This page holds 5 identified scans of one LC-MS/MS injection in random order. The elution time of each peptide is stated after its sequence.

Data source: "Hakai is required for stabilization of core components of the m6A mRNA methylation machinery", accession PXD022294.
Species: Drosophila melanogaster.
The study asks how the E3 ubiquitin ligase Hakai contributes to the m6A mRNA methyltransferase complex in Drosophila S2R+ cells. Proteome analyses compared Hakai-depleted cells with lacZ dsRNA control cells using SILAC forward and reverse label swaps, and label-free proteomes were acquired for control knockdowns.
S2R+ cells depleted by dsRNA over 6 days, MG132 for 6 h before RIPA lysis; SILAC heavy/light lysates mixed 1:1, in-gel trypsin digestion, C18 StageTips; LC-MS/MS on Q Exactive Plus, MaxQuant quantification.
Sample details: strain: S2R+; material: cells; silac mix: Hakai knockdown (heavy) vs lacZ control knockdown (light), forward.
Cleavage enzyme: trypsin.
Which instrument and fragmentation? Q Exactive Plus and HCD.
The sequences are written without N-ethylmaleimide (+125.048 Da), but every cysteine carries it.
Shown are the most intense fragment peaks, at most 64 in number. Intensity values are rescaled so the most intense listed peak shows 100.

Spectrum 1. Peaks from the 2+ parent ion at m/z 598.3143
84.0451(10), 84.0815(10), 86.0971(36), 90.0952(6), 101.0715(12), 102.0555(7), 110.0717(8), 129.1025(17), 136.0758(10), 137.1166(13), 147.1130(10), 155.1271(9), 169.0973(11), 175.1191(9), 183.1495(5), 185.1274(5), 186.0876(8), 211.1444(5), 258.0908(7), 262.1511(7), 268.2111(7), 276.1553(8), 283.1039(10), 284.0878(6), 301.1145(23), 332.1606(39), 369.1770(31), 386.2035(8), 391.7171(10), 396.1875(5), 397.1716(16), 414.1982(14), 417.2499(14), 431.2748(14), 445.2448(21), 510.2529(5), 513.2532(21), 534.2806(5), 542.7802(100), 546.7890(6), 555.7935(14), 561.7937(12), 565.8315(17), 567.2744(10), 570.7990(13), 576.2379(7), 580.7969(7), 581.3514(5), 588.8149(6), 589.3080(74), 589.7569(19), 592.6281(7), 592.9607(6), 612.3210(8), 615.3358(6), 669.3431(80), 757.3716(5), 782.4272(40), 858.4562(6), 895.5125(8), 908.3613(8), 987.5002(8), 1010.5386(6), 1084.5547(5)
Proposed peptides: {"QGDIIGVNHSR": "99%"}
Assigned peaks:
84.0451(10) (immonium Q-NH3), 84.0815(10) (?), 86.0971(36) (immonium L/I), 90.0952(6) (?), 101.0715(12) (a1), 102.0555(7) (?), 110.0717(8) (immonium H), 129.1025(17) (?), 136.0758(10) (?), 137.1166(13) (?), 147.1130(10) (?), 155.1271(9) (?), 169.0973(11) (?), 175.1191(9) (y1), 183.1495(5) (?), 185.1274(5) (?), 186.0876(8) (b2), 211.1444(5) (?), 258.0908(7) (?), 262.1511(7) (y2), 268.2111(7) (?), 276.1553(8) (?), 283.1039(10) (b3-H2O), 284.0878(6) (b3-NH3), 301.1145(23) (b3), 332.1606(39) (?), 369.1770(31) (?), 386.2035(8) (a4), 391.7171(10) (y7++), 396.1875(5) (b4-H2O), 397.1716(16) (b4-NH3), 414.1982(14) (b4), 417.2499(14) (?), 431.2748(14) (?), 445.2448(21) (?), 510.2529(5) (b5-NH3), 513.2532(21) (y4), 534.2806(5) (y10++), 542.7802(100) (?), 546.7890(6) (?), 555.7935(14) (?), 561.7937(12) (?), 565.8315(17) (?), 567.2744(10) (b6-NH3), 570.7990(13) (?), 576.2379(7) (?), 580.7969(7) (?), 581.3514(5) (?), 588.8149(6) (?), 589.3080(74) (parent-H2O++), 589.7569(19) (?), 592.6281(7) (?), 592.9607(6) (?), 612.3210(8) (y5), 615.3358(6) (?), 669.3431(80) (y6), 757.3716(5) (?), 782.4272(40) (y7), 858.4562(6) (?), 895.5125(8) (y8), 908.3613(8) (?), 987.5002(8) (?), 1010.5386(6) (y9), 1084.5547(5) (?)
tR = 29.5 min

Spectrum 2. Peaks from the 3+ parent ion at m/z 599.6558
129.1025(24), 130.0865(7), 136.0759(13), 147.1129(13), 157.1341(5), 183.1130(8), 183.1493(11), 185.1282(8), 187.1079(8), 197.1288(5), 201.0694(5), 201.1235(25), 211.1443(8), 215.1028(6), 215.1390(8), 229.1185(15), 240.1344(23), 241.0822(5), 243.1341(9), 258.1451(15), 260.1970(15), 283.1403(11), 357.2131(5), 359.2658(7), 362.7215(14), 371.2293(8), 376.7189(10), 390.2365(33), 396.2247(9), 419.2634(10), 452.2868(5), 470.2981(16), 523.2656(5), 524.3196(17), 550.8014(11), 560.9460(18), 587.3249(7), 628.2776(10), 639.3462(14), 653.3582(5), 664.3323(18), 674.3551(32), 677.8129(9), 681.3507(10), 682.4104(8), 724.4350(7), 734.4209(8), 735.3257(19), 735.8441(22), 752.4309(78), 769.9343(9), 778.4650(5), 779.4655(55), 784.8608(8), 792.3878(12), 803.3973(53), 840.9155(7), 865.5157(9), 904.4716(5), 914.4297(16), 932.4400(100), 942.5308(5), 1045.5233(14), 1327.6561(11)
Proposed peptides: {"VEKIPGGAIEESCVLK": "99%"}
Assigned peaks:
129.1025(24) (y1-H2O), 130.0865(7) (y1-NH3), 136.0759(13) (?), 147.1129(13) (y1), 157.1341(5) (int AI-CO), 183.1130(8) (?), 183.1493(11) (int IP-CO), 185.1282(8) (int AI), 187.1079(8) (?), 197.1288(5) (?), 201.0694(5) (?), 201.1235(25) (a2), 211.1443(8) (int IP), 215.1028(6) (?), 215.1390(8) (int IE-CO), 229.1185(15) (b2), 240.1344(23) (int EK-H2O), 241.0822(5) (?), 243.1341(9) (int IE), 258.1451(15) (int EK), 260.1970(15) (y2), 283.1403(11) (int PGGA), 357.2131(5) (b3), 359.2658(7) (y3), 362.7215(14) (?), 371.2293(8) (int EKI), 376.7189(10) (b8++), 390.2365(33) (?), 396.2247(9) (int PGGAI), 419.2634(10) (?), 452.2868(5) (b4-H2O), 470.2981(16) (b4), 523.2656(5) (y8++), 524.3196(17) (?), 550.8014(11) (?), 560.9460(18) (?), 587.3249(7) (y4), 628.2776(10) (?), 639.3462(14) (?), 653.3582(5) (?), 664.3323(18) (y12++), 674.3551(32) (y5), 677.8129(9) (?), 681.3507(10) (?), 682.4104(8) (?), 724.4350(7) (a8), 734.4209(8) (b8-H2O), 735.3257(19) (?), 735.8441(22) (?), 752.4309(78) (b8), 769.9343(9) (?), 778.4650(5) (?), 779.4655(55) (?), 784.8608(8) (?), 792.3878(12) (?), 803.3973(53) (y6), 840.9155(7) (?), 865.5157(9) (b9), 904.4716(5) (?), 914.4297(16) (y7-H2O), 932.4400(100) (y7), 942.5308(5) (?), 1045.5233(14) (y8), 1327.6561(11) (y12)
tR = 93.7 min

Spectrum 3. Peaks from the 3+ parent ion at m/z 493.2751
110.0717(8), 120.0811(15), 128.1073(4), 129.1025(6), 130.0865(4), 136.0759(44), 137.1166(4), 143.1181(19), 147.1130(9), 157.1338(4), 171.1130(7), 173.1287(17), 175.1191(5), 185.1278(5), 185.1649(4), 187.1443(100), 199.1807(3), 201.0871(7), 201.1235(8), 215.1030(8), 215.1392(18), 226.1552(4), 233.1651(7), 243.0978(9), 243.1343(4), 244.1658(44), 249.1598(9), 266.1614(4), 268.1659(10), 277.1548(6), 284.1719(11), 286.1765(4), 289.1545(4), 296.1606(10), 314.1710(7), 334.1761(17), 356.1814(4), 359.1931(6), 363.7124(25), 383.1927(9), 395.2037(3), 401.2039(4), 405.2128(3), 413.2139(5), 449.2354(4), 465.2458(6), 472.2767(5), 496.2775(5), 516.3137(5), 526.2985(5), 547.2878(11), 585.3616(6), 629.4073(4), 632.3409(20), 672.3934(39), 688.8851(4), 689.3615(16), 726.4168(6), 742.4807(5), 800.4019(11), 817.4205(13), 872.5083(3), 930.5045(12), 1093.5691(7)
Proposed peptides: {"TLGLYLQYLEHK": "99%"}
Assigned peaks:
110.0717(8) (immonium H), 120.0811(15) (?), 128.1073(4) (?), 129.1025(6) (y1-H2O), 130.0865(4) (y1-NH3), 136.0759(44) (immonium Y), 137.1166(4) (?), 143.1181(19) (int LG-CO), 147.1130(9) (y1), 157.1338(4) (?), 171.1130(7) (int LG), 173.1287(17) (?), 175.1191(5) (?), 185.1278(5) (?), 185.1649(4) (?), 187.1443(100) (a2), 199.1807(3) (?), 201.0871(7) (?), 201.1235(8) (?), 215.1030(8) (?), 215.1392(18) (b2), 226.1552(4) (?), 233.1651(7) (?), 243.0978(9) (?), 243.1343(4) (int LE), 244.1658(44) (a3), 249.1598(9) (int LY-CO), 266.1614(4) (y2-H2O), 268.1659(10) (?), 277.1548(6) (int LY), 284.1719(11) (y2), 286.1765(4) (?), 289.1545(4) (?), 296.1606(10) (?), 314.1710(7) (?), 334.1761(17) (int GLY), 356.1814(4) (?), 359.1931(6) (?), 363.7124(25) (?), 383.1927(9) (?), 395.2037(3) (y3-H2O), 401.2039(4) (?), 405.2128(3) (int YLQ), 413.2139(5) (y3), 449.2354(4) (?), 465.2458(6) (?), 472.2767(5) (?), 496.2775(5) (?), 516.3137(5) (?), 526.2985(5) (y4), 547.2878(11) (y8++), 585.3616(6) (?), 629.4073(4) (?), 632.3409(20) (y10++), 672.3934(39) (?), 688.8851(4) (y11++), 689.3615(16) (y5), 726.4168(6) (?), 742.4807(5) (?), 800.4019(11) (y6-NH3), 817.4205(13) (y6), 872.5083(3) (?), 930.5045(12) (y7), 1093.5691(7) (y8)
tR = 114.5 min

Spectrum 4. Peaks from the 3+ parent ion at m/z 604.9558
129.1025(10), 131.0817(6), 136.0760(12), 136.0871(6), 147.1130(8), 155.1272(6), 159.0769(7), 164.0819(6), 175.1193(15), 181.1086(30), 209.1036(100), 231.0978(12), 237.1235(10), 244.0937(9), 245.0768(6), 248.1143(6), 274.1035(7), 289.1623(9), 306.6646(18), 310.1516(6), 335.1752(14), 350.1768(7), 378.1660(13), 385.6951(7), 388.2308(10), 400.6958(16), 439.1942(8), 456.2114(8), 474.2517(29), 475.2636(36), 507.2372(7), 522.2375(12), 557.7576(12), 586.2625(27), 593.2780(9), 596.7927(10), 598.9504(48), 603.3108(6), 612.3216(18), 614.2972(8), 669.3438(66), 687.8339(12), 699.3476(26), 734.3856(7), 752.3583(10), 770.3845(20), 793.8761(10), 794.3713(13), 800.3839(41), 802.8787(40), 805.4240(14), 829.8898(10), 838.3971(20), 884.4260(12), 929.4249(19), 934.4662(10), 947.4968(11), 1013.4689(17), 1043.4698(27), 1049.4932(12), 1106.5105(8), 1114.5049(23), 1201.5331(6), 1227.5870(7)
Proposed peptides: {"HATEFLANEMGHSVNR": "99%"}
Assigned peaks:
129.1025(10) (?), 131.0817(6) (?), 136.0760(12) (?), 136.0871(6) (?), 147.1130(8) (?), 155.1272(6) (?), 159.0769(7) (?), 164.0819(6) (?), 175.1193(15) (y1), 181.1086(30) (a2), 209.1036(100) (b2), 231.0978(12) (int TE), 237.1235(10) (?), 244.0937(9) (int NE), 245.0768(6) (?), 248.1143(6) (?), 274.1035(7) (?), 289.1623(9) (y2), 306.6646(18) (y5++), 310.1516(6) (b3), 335.1752(14) (y6++), 350.1768(7) (b6++), 378.1660(13) (int TEF), 385.6951(7) (b7++), 388.2308(10) (y3), 400.6958(16) (y7++), 439.1942(8) (b4), 456.2114(8) (y8-H2O++), 474.2517(29) (?), 475.2636(36) (y4), 507.2372(7) (b9++), 522.2375(12) (y9++), 557.7576(12) (y10++), 586.2625(27) (b5), 593.2780(9) (?), 596.7927(10) (?), 598.9504(48) (parent-H2O+++), 603.3108(6) (?), 612.3216(18) (y5), 614.2972(8) (y11++), 669.3438(66) (y6), 687.8339(12) (y12++), 699.3476(26) (b6), 734.3856(7) (?), 752.3583(10) (y13++), 770.3845(20) (b7), 793.8761(10) (y14-H2O++), 794.3713(13) (y14-NH3++), 800.3839(41) (y7), 802.8787(40) (y14++), 805.4240(14) (?), 829.8898(10) (y15-NH3++), 838.3971(20) (y15++), 884.4260(12) (b8), 929.4249(19) (y8), 934.4662(10) (?), 947.4968(11) (?), 1013.4689(17) (b9), 1043.4698(27) (y9), 1049.4932(12) (?), 1106.5105(8) (?), 1114.5049(23) (y10), 1201.5331(6) (b11), 1227.5870(7) (y11)
tR = 57.2 min

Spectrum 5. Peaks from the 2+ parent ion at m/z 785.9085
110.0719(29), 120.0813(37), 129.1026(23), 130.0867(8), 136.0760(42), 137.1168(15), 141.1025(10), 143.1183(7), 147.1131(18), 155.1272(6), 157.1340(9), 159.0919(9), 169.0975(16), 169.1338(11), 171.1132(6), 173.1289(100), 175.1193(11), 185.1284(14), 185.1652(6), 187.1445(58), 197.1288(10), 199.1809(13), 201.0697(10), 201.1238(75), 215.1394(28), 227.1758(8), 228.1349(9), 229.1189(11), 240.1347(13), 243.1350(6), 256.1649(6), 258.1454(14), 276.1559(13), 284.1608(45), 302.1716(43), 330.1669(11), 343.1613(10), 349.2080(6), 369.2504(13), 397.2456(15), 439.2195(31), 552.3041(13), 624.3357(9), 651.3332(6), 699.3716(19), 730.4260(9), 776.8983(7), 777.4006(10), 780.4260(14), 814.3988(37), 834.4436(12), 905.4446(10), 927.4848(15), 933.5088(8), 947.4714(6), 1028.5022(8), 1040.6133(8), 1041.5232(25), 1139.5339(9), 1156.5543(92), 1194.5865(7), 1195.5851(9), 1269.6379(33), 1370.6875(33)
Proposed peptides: {"SLTIDNLDFLYEK": "99%"}
Assigned peaks:
110.0719(29) (?), 120.0813(37) (immonium F), 129.1026(23) (y1-H2O), 130.0867(8) (y1-NH3), 136.0760(42) (immonium Y), 137.1168(15) (?), 141.1025(10) (?), 143.1183(7) (?), 147.1131(18) (y1), 155.1272(6) (?), 157.1340(9) (?), 159.0919(9) (?), 169.0975(16) (?), 169.1338(11) (?), 171.1132(6) (?), 173.1289(100) (a2), 175.1193(11) (?), 185.1284(14) (?), 185.1652(6) (?), 187.1445(58) (int LT-CO), 197.1288(10) (int LT-H2O), 199.1809(13) (?), 201.0697(10) (?), 201.1238(75) (b2), 215.1394(28) (int LT), 227.1758(8) (?), 228.1349(9) (int NL), 229.1189(11) (int ID), 240.1347(13) (?), 243.1350(6) (?), 256.1649(6) (?), 258.1454(14) (y2-H2O), 276.1559(13) (y2), 284.1608(45) (b3-H2O), 302.1716(43) (b3), 330.1669(11) (int TID), 343.1613(10) (int IDN), 349.2080(6) (?), 369.2504(13) (?), 397.2456(15) (b4-H2O), 439.2195(31) (y3), 552.3041(13) (y4), 624.3357(9) (?), 651.3332(6) (?), 699.3716(19) (y5), 730.4260(9) (?), 776.8983(7) (parent-H2O++), 777.4006(10) (parent-H2O++ 13C), 780.4260(14) (?), 814.3988(37) (y6), 834.4436(12) (?), 905.4446(10) (?), 927.4848(15) (y7), 933.5088(8) (?), 947.4714(6) (?), 1028.5022(8) (?), 1040.6133(8) (?), 1041.5232(25) (y8), 1139.5339(9) (y9-NH3), 1156.5543(92) (y9), 1194.5865(7) (?), 1195.5851(9) (?), 1269.6379(33) (y10), 1370.6875(33) (y11)
tR = 140.6 min